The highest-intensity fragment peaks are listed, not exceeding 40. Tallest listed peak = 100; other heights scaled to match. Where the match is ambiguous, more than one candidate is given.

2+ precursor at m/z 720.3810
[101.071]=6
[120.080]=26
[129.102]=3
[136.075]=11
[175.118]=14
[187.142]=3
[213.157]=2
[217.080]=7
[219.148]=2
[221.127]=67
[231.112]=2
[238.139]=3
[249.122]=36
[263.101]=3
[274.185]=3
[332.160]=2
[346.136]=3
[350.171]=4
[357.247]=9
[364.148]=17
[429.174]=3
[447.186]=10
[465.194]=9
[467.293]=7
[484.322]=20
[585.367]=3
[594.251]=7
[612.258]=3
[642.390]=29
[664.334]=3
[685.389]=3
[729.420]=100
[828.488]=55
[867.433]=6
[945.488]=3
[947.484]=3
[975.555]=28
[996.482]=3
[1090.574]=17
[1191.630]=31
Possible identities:
- TFTDFVSGTPIVR, probability 99%
PTMs: none
Elemental formula: C66H102N16O20
Calculated monoisotopic mass: 1438.7456 Da
Mass error: +1.3 ppm
Matched intensity: 90%
Backbone bonds with an ion: 10 of 12
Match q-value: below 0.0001
Residues the ladder does not order: T1-F2, P10-I11
Assignments: immonium F (120.08), y1+ (175.12), int. IV (213.16), int. TD (217.08), a2+ (221.13), b2-H2O+ (231.11), b2+ (249.12), int. DF (263.10), y2+ (274.19), b3-H2O+ (332.16), int. FTD-H2O (346.14), b3+ (350.17), int. FTD (364.15), b4-H2O+ (447.19), b4+ (465.19), y4-NH3+ (467.29), y4+ (484.32), y5+ (585.37), b5-H2O+ (594.25), b5+ (612.26), y6+ (642.39), y7+ (729.42), y8+ (828.49), y9+ (975.56), y10+ (1090.57), y11+ (1191.63)

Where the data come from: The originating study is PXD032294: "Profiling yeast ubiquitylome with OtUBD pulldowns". The sample was taken from Saccharomyces cerevisiae. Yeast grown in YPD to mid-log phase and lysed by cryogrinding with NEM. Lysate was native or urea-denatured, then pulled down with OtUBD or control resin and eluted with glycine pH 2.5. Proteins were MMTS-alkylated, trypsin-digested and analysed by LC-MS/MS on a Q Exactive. Conditions of this sample: material: whole cell lysate, affinity pulldown eluate; medium: YPD; time: mid-exponential phase. The digest was prepared with trypsin. Data were collected on Q Exactive.